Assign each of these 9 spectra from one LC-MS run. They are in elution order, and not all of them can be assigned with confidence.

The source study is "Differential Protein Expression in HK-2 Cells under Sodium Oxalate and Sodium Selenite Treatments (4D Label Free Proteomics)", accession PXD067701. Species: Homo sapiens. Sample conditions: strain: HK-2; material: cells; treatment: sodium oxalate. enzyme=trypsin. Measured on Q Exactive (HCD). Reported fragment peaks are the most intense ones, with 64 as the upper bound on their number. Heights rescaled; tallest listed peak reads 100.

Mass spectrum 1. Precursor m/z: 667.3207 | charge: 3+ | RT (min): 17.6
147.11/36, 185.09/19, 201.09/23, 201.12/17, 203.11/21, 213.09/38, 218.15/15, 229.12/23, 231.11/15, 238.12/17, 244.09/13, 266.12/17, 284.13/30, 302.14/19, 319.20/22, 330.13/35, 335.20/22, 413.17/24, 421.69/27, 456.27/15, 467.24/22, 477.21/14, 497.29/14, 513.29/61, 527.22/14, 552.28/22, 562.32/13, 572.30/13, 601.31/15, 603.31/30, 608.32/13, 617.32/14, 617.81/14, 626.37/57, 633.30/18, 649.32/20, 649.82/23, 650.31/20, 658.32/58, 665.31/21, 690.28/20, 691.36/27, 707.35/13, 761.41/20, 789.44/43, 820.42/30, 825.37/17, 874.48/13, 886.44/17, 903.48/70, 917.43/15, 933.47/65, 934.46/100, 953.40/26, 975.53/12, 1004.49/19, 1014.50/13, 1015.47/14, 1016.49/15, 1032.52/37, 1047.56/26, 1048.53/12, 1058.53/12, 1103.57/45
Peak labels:
934.46 y8
147.11 y1
820.42 y7
691.36 y6
1047.56 y9
953.40 b8
413.17 b7²⁺
335.20 y3
665.31 b6
917.43 y8-NH3
477.21 b8²⁺
562.32 y5
Putative peptide: IQHN[Deamidated]GNC[Carbamidomethyl]QLNEENLSTK
How sure: leaning
Not ruled out: IQHNGN[Deamidated]C[Carbamidomethyl]QLNEENLSTK, doubtful
Observed mass: 1998.940 Da

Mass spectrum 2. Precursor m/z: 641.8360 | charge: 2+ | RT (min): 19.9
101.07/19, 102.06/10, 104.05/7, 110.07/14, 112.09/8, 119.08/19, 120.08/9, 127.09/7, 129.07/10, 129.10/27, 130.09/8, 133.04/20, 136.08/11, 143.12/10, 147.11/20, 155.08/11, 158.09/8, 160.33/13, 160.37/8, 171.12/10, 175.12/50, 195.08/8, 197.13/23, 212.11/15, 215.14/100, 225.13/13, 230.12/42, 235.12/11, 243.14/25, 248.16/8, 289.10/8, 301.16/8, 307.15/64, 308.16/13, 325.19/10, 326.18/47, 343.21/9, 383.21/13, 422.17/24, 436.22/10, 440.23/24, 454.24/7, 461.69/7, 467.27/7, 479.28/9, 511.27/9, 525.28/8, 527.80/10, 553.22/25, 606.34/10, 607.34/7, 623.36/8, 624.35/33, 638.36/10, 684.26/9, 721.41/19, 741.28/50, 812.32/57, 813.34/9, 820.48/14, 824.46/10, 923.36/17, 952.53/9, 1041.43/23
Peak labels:
129.10 y1-H2O
147.11 y1
133.04 immonium C(cam)
136.08 immonium Y
638.36 y6
171.12 b2
143.12 a2
824.46 y8
952.53 y10
130.09 y1-NH3
248.16 y2
Putative peptide: VAC[Carbamidomethyl]GASVGYAVTK
How sure: leaning
Not ruled out: n/a
Observed mass: 1281.657 Da

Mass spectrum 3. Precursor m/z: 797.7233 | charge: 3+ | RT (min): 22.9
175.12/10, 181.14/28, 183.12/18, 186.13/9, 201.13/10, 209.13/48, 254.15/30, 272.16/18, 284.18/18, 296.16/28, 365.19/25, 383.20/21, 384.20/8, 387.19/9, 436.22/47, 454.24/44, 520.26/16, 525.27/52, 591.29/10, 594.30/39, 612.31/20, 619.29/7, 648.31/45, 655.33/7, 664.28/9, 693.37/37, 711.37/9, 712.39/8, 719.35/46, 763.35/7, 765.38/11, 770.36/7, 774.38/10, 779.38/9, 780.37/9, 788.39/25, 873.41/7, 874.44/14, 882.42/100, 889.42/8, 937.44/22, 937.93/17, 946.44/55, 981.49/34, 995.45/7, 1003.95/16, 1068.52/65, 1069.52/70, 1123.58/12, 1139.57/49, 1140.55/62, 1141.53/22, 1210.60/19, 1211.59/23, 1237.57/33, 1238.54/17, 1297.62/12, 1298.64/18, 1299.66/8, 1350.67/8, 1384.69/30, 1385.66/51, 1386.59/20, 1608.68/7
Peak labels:
693.37 b8-H2O
1237.57 y11
254.15 b3-H2O
183.12 b2-H2O
272.16 b3
175.12 y1
201.13 b2
711.37 b8
655.33 y5
619.29 y11²⁺
Putative peptide: SLAPSPSASPVC[Carbamidomethyl]HPPGHGDHLDR
How sure: tentative
Not ruled out: n/a
Observed mass: 2390.148 Da

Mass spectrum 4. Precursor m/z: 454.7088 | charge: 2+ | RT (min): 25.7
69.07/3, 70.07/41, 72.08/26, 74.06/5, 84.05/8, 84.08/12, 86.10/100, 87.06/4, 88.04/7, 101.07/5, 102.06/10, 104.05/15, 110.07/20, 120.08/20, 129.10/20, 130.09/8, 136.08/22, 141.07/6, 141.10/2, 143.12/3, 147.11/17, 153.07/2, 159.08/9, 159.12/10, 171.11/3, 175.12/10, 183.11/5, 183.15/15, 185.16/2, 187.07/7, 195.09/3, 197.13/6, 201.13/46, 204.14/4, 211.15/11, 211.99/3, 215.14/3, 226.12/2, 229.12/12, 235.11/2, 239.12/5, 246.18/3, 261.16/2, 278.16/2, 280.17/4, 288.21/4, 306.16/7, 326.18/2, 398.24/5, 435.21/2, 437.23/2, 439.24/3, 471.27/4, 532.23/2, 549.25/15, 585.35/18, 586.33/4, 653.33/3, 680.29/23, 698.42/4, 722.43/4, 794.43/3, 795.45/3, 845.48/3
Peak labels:
86.10 immonium L/I
201.13 a2
680.29 y5
104.05 immonium M
549.25 y4
229.12 b2
175.12 y1
102.06 immonium E
84.05 immonium E-H2O
88.04 a1
306.16 y2
87.06 immonium N
532.23 y4-NH3
435.21 y3
Putative peptide: DLMNEMR
How sure: leaning
Not ruled out: n/a
Observed mass: 907.403 Da

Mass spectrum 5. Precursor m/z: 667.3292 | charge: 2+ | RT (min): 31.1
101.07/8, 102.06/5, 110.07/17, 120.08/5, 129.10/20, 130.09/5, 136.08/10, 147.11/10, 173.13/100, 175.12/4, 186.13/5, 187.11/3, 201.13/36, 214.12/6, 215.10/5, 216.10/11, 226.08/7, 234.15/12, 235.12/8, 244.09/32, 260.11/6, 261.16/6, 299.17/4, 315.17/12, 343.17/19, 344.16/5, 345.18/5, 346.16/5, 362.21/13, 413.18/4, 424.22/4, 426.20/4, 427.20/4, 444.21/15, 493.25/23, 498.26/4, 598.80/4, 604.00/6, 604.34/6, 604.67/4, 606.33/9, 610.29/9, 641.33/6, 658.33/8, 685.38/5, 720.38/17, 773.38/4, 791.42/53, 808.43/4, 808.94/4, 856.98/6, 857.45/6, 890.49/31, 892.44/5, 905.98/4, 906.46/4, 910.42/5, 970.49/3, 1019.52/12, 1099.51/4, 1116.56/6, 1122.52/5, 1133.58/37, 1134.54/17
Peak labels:
129.10 y1-H2O
110.07 immonium H
147.11 y1
136.08 immonium Y
235.12 b2
658.33 parent-H2O²⁺
261.16 y2
346.16 b3-H2O
910.42 b7
102.06 immonium E
120.08 immonium F
130.09 y1-NH3
424.22 y3
598.80 y9²⁺
970.49 y7
Putative peptide: HPEWFNVYNK
How sure: fairly confident
Not ruled out: n/a
Chemical formula: C64H84N16O16
Calculated mass: 1332.6251 Da
Mass error: +14.0 ppm
Bond coverage: 6 of 9
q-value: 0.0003
Observed mass: 1332.644 Da

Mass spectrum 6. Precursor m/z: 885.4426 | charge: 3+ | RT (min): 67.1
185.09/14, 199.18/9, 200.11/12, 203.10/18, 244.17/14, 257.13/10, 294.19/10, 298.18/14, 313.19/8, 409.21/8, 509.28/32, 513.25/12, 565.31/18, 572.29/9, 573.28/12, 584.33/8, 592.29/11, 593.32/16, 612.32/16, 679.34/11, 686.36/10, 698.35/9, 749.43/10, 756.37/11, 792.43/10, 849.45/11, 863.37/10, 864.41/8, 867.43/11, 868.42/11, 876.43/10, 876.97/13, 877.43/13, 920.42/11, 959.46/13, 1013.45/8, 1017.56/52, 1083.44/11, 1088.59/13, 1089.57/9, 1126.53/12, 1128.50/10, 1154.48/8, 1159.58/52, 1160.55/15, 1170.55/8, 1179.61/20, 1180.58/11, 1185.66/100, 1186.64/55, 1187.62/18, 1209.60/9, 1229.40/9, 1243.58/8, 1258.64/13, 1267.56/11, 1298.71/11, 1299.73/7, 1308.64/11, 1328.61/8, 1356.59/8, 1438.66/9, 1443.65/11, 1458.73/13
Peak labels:
1185.66 y11
1017.56 y9
509.28 y9²⁺
203.10 b2
565.31 y5
593.32 y11²⁺
244.17 y2
185.09 b2-H2O
298.18 b3-H2O
1458.73 y13
1088.59 y10
1126.53 y20²⁺
679.34 y6
1298.71 y12
1083.44 b10
792.43 y7
313.19 y3-H2O
584.33 y11-H2O²⁺
Putative peptide: TTLSN[Deamidated]GGC[Carbamidomethyl]QYLC[Carbamidomethyl]LPAPQINPHSPK
How sure: fairly confident
Not ruled out: n/a
Chemical formula: C114H180N32O37S2
Calculated mass: 2653.2629 Da
Mass error: +16.2 ppm
Bond coverage: 12 of 23
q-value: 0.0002
Observed mass: 2653.306 Da

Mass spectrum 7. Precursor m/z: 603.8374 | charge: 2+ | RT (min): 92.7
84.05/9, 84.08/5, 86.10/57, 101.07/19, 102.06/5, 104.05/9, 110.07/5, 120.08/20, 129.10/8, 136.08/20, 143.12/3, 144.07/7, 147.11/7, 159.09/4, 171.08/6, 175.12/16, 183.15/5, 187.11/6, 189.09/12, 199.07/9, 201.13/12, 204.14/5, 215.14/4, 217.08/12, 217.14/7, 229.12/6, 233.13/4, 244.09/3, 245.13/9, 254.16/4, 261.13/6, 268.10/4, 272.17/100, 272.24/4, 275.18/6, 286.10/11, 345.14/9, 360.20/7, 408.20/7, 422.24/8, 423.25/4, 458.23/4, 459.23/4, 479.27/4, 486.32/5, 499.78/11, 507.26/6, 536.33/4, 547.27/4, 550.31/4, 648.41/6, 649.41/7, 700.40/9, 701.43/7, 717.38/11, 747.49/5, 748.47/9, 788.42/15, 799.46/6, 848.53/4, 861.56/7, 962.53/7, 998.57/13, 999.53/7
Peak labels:
272.17 y2
86.10 immonium L/I
136.08 immonium Y
120.08 immonium F
175.12 y1
245.13 b2
700.40 y6
217.14 a2
360.20 internal PYV
408.20 b3
962.53 y8
187.11 internal VS
229.12 internal LD
261.13 internal PY
507.26 b4
799.46 y7
479.27 a4
233.13 internal PY-CO
Putative peptide: FPYVSILDPR
How sure: fairly confident
Not ruled out: n/a
Chemical formula: C58H87N13O15
Calculated mass: 1205.6445 Da
Mass error: +13.1 ppm
Bond coverage: 5 of 9
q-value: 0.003
Observed mass: 1205.660 Da

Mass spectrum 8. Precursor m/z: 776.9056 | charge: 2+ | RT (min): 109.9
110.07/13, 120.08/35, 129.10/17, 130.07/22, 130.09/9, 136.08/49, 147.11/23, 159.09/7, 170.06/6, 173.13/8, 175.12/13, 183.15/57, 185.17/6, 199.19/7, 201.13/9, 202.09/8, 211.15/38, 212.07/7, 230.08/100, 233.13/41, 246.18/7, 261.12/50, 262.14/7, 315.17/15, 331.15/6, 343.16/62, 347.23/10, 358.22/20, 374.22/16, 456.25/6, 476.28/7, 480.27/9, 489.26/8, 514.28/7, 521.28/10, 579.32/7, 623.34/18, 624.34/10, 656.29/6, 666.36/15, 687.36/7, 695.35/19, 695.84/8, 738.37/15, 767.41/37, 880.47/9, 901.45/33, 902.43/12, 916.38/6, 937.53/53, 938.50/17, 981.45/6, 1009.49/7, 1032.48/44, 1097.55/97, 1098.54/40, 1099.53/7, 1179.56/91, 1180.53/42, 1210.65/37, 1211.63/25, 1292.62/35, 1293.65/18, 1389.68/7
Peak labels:
230.08 b2
1097.55 y10
343.16 b3
937.53 y9
767.41 y7
1210.65 y11
120.08 immonium F
315.17 a3
666.36 y6
175.12 y1
202.09 a2
212.07 b2-H2O
456.25 b4
331.15 internal IC[Carbamidomethyl]G
Putative peptide: DNIIC[Carbamidomethyl]GITSVAFSR
How sure: confident
Not ruled out: n/a
Chemical formula: C66H109N19O22S
Calculated mass: 1551.7715 Da
Mass error: +16.2 ppm
Bond coverage: 7 of 13
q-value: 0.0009
Observed mass: 1551.797 Da

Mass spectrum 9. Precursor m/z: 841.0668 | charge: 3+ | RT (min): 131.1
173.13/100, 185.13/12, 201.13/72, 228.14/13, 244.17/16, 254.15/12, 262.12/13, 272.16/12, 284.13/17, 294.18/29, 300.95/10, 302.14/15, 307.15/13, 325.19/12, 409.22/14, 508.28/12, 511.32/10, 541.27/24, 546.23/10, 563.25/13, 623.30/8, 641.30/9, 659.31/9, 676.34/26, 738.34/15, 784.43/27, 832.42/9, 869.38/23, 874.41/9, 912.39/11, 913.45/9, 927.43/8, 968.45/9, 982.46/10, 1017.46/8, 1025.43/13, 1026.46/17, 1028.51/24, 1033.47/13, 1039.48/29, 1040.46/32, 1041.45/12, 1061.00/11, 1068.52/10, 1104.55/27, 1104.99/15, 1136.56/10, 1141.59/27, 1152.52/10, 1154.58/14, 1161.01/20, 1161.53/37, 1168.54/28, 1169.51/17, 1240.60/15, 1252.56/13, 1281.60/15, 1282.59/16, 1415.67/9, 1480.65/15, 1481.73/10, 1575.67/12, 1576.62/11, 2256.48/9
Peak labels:
173.13 a2
201.13 b2
1039.48 y9
294.18 y2
1168.54 y10
869.38 y7
1161.01 y21²⁺
1282.59 y11 13C
1281.60 y11
738.34 y6
1025.43 y18²⁺
508.28 y4
1041.45 b10
1152.52 y21-NH3²⁺
982.46 y8
641.30 y11²⁺
623.30 y5
Putative peptide: TVLSAN[Deamidated]ADHMAQIEGLMDDVDFK
How sure: tentative
Not ruled out: TVLSANADHMAQ[Deamidated]IEGLMDDVDFK, doubtful
Observed mass: 2520.179 Da